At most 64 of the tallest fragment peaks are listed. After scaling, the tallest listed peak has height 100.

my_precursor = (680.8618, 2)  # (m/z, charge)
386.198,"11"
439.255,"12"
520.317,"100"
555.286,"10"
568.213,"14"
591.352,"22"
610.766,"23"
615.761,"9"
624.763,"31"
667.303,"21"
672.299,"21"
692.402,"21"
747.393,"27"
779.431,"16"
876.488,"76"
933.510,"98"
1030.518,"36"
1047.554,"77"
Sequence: VDVNGPSTAPIYK
Confidence in the match: 99%
Competing matches: -
Formula: C61H97N15O20; Backbone bonds with an ion: 7 of 12; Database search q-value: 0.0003; Residues whose order the peaks leave open: V1-V3, P10-K13
Interpreted peaks: 520.317 y4+ | 591.352 y5+ | 692.402 y6+ | 779.431 y7+ | 876.488 y8+ | 933.510 y9+ | 1047.554 y10+ | 1030.518 y10-NH3+

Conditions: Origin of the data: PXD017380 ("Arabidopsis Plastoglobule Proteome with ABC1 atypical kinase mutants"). The specimen is from Arabidopsis thaliana. Sample details: strain: Col-0; time: 2.5 weeks growth; medium: soil, 16 hour photoperiod. The proteins underwent trypsin digestion. MS instrument: Q Exactive.